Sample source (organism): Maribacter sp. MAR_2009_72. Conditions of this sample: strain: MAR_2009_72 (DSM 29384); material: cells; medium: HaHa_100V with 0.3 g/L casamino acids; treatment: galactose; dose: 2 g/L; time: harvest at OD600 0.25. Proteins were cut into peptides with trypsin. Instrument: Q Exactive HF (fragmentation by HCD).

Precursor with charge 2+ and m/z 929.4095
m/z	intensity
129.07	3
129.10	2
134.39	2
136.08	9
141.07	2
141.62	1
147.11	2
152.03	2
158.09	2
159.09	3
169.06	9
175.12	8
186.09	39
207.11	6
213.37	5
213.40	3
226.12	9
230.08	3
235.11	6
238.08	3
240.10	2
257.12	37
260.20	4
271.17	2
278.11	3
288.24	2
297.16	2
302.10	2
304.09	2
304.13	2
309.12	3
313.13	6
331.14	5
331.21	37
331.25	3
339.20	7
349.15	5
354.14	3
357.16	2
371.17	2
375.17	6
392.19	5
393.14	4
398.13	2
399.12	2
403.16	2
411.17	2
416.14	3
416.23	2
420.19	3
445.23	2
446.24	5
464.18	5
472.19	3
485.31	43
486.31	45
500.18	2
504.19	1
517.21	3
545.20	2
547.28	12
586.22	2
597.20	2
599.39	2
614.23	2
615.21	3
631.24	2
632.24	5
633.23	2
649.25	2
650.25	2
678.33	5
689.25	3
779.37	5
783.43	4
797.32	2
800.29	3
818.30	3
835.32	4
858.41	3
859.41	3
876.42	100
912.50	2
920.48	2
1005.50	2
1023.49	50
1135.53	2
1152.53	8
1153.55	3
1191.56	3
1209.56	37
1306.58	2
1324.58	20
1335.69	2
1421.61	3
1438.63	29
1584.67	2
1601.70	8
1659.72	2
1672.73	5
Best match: GQAYNDGEFPTMTDGVR (near certain, 99%)
Modifications: none
Precursor mass error: +2.4 ppm
Matched intensity: 69%
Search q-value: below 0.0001
Neutral mass: 1856.804 Da
Residues the ladder does not order: G1-Q2, G15-V16
Ion assignments:
immonium Y	136.08
a2	158.09
b2-NH3	169.06
y1	175.12
b2	186.09
internal-AY-CO	207.11
internal-ND	230.08
internal-AY	235.11
b3-NH3	240.10
b3	257.12
internal-YN	278.11
internal-DGE	302.10
y3	331.21
internal-AYN	349.15
a4	392.19
internal-YND	393.14
b4-NH3	403.16
internal-NDGE	416.14
b4	420.19
y4	446.24
internal-AYND	464.18
b5-NH3	517.21
y5	547.28
b6-H2O	631.24
b6-NH3	632.24
b6	649.25
y6	678.33
b7-NH3	689.25
y7	779.37
b8-NH3	818.30
b8	835.32
y8-H2O	858.41
y8-NH3	859.41
y8	876.42
y9	1023.49
y10	1152.53
y11-H2O	1191.56
y11	1209.56
y12-H2O	1306.58
y12	1324.58
y13-NH3	1421.61
y13	1438.63
y14-NH3	1584.67
y14	1601.70
y15	1672.73